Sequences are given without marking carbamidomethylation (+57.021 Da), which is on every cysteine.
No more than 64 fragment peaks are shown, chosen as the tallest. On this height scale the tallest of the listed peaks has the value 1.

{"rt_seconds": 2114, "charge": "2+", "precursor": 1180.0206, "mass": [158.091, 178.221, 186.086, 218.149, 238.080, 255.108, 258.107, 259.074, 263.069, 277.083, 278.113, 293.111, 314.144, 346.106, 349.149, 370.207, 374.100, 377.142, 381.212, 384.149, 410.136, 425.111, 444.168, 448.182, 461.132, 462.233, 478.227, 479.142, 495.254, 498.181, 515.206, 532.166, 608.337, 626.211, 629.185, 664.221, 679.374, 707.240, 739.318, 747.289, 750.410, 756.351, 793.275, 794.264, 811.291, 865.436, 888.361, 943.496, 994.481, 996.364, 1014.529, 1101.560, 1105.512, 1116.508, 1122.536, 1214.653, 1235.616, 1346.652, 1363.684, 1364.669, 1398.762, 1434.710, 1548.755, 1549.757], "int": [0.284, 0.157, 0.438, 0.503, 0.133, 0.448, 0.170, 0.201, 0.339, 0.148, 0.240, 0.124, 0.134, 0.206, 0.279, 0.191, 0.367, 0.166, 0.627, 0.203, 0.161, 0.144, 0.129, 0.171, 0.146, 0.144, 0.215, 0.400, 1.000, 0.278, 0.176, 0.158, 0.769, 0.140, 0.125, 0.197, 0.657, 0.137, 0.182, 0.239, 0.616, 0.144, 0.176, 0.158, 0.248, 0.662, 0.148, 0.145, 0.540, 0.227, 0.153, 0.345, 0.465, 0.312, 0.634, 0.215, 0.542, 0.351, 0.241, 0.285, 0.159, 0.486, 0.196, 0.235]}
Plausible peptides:
#1 NASEM(+15.99)DFNAQIQEDAALNYAK | secure
Modified residues: oxidation on M5 | Calculated monoisotopic mass: 2358.0434 Da | Precursor error: -7.1 ppm | Backbone bonds with an ion: 15 of 20 | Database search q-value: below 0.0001 | Source protein: Tetratricopeptide TPR_2 repeat protein (Fjoh_2246, A5FHQ3) | Protein's organism: Flavobacterium johnsoniae | Neutral mass: 2358.027 Da
Ions assigned: 158.091 is a2, 186.086 is b2, 218.149 is y2, 255.108 is b3-H2O, 258.107 is internal-QE, 259.074 is internal-EM(+15.99)-H2O, 263.069 is internal-M(+15.99)D, 277.083 is internal-EM(+15.99), 278.113 is internal-NY, 314.144 is internal-NAQ, 349.149 is internal-NYA, 370.207 is internal-QIQ, 377.142 is internal-DFN, 381.212 is y3, 384.149 is b4-H2O, 410.136 is internal-M(+15.99)DF, 444.168 is internal-QEDA, 448.182 is internal-DFNA, 462.233 is internal-ALNY, 478.227 is y4-NH3, 479.142 is internal-SEM(+15.99)D, 495.254 is y4, 532.166 is b5-NH3, 608.337 is y5, 664.221 is b6, 679.374 is y6, 747.289 is b7-CH4SO, 750.410 is y7, 793.275 is b7-H2O, 794.264 is b7-NH3, 811.291 is b7, 865.436 is y8, 994.481 is y9, 996.364 is b9, 1105.512 is y10-NH3, 1122.536 is y10, 1235.616 is y11, 1346.652 is y12-NH3, 1363.684 is y12, 1434.710 is y13, 1548.755 is y14, 1549.757 is y14 13C

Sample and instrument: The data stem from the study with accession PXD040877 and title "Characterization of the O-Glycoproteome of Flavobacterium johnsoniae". The specimen is from Flavobacterium johnsoniae UW101. Sample details: strain: UW101; material: soluble fraction; extract: SDS-PAGE gel bands, trypsin digest. The protease used was trypsin. Instrument = Orbitrap Fusion Lumos.